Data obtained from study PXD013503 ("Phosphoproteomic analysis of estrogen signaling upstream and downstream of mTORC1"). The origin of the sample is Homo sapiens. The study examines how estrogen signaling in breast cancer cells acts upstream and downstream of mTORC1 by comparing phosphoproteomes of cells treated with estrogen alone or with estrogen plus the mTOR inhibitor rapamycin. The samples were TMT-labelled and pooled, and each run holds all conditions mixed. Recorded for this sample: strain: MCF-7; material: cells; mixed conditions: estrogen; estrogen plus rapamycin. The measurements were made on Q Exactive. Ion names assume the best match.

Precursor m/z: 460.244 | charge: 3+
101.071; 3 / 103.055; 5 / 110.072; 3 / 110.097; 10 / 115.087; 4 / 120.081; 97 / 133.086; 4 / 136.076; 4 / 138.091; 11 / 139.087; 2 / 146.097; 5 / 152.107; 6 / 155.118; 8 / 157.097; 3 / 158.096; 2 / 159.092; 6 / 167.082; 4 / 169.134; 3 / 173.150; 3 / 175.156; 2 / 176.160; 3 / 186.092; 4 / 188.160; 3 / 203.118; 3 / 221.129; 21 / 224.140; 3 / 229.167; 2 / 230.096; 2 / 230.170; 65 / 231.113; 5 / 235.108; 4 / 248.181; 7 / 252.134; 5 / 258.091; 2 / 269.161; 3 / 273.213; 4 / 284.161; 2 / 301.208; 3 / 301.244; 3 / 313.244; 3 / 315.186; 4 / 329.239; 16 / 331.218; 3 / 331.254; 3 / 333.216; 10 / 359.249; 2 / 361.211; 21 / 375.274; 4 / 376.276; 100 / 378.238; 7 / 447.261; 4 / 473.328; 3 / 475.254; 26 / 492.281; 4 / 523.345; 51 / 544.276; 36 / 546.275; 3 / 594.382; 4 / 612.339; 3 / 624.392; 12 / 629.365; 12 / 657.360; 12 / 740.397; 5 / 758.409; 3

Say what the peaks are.
y1 +K(tmt) 376.28; y2 +F 523.35; y3 +T 624.39; b1 +(tmt)-M 361.21; b2 +N 475.25; y1-NH3 359.25; b3-H3PO4 544.28; b4-H3PO4 657.36; b5-H3PO4 758.41; a1 333.22; a2 447.26; imm. F 120.08; cleaved tag 230.17

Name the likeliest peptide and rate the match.
(tmt)-MNS(ph)LTFK(tmt), 99%

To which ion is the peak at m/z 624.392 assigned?
mz=624.392; ion=y3; description=the last 3 residues (TFK), charge 1+

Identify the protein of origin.
Dedicator of cytokinesis protein 7 (DOCK7, Q96N67), residues 1381 to 1387.